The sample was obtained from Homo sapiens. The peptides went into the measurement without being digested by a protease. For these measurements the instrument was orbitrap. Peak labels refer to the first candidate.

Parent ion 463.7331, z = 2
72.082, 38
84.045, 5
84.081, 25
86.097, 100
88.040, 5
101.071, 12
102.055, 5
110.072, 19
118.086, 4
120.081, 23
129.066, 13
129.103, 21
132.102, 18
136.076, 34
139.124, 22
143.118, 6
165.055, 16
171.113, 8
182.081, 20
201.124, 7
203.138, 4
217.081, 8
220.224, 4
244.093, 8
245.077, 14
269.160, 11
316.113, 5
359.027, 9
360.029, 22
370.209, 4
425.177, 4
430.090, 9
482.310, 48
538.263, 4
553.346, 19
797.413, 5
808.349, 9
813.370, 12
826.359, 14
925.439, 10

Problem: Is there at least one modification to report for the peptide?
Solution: No, there is none to report.

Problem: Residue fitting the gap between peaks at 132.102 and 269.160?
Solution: A gap of 137.058 fits histidine (H), residue mass 137.059.

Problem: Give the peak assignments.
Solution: 86.10: imm L/I, 110.07: imm H, 132.10: y1, 813.37: y8, 269.16: y2, 171.11: b2, 143.12: a2, 84.05: imm E-H2O, 316.11: int DEA, 102.06: imm E, 88.04: imm D, 370.21: y3

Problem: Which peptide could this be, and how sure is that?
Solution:
1) IGDEAATHL | almost certain, 99%

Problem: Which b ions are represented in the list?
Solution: b2.

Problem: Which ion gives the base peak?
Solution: The ion at m/z 86.097 is imm L/I, corresponding to the immonium ion of leucine or isoleucine.

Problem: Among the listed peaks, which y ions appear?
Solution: y1, y2, y3 and y8.

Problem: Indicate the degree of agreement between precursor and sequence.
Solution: The calculated m/z is 463.7325, so the error is +1.2 ppm.